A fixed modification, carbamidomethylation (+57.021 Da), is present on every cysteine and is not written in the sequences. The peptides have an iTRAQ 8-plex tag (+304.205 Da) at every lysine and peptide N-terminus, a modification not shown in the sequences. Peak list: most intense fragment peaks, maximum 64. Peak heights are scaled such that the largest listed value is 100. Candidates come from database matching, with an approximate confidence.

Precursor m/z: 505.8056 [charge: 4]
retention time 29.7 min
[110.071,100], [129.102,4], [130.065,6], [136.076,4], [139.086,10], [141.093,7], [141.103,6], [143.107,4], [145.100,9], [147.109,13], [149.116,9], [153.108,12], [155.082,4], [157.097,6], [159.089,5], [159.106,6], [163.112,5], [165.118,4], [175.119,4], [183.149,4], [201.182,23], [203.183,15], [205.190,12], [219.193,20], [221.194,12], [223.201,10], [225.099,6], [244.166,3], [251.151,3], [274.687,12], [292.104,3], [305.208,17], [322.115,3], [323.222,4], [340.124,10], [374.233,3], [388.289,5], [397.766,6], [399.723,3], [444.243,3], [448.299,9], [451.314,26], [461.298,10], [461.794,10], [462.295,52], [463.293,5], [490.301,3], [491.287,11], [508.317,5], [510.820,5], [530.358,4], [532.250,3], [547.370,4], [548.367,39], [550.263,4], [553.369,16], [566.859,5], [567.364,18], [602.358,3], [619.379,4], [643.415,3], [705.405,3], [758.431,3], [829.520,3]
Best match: WKPLHSDPK
P(correct): 0.99
Mods: only the fixed ones
Monoisotopic mass: 2019.2034 Da
Mass error: -5.0 ppm
Share of listed intensity explained: 48%
Bonds covered: 6 of 8
Order not shown by the fragments: H5-D7
Annotated peaks:
- imm. H, 110.071
- imm. W, 159.089
- y2++, 274.687
- cleaved tag, 305.208
- internal HSD, 340.124
- y5++, 444.243
- y1, 451.314
- b2++, 462.295
- a1, 463.293
- b1, 491.287
- b3++, 510.820
- y2-H2O, 530.358
- y2, 548.367
- b4++, 567.364

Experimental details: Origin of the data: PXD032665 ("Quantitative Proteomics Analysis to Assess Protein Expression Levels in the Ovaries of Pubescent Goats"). The analysed material came from Capra hircus. Recorded for this sample: strain: Anhui white goat; material: ovary; itraq mix: prepubertal and pubertal ovaries. Digested with trypsin. Mass spectrometer used: Q Exactive HF.